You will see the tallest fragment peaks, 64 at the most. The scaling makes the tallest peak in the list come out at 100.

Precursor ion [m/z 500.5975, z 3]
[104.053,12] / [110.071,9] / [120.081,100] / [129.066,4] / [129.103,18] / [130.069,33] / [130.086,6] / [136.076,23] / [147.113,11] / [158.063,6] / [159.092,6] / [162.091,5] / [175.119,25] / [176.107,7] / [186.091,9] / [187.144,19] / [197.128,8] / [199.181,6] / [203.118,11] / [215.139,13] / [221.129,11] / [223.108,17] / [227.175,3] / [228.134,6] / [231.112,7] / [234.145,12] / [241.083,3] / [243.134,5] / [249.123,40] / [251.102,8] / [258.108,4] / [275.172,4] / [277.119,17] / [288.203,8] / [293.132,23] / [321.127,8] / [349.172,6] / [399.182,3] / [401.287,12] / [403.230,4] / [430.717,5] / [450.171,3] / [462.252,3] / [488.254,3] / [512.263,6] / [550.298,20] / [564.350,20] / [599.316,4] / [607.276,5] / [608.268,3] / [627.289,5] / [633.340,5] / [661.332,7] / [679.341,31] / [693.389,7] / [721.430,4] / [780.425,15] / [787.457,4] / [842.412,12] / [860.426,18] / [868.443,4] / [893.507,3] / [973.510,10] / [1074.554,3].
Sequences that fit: {"SYVQELSEYLIR": "99%"}
Molecular formula: C68H106N16O22; Calculated mass: 1498.7668 Da; Bond coverage: 8 of 11; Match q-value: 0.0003; Order taken from the database: S1-Y2, V3-E5
Marked peaks:
ion	m/z
Y immonium	136.076
y1	175.119
a2	223.108
b2	251.102
y2	288.203
y3	401.287
y4	564.350
b5	607.276
y5	693.389
y6	780.425
y7	893.507

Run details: Origin (species): Maribacter sp. MAR_2009_72. Sample details: strain: MAR_2009_72 (DSM 29384); material: cells; medium: HaHa_100V with 0.3 g/L casamino acids; treatment: galactose; dose: 2 g/L; time: harvest at OD600 0.25. Proteolysis: trypsin. Mass spectrometer: Q Exactive HF. Fragmentation method: HCD.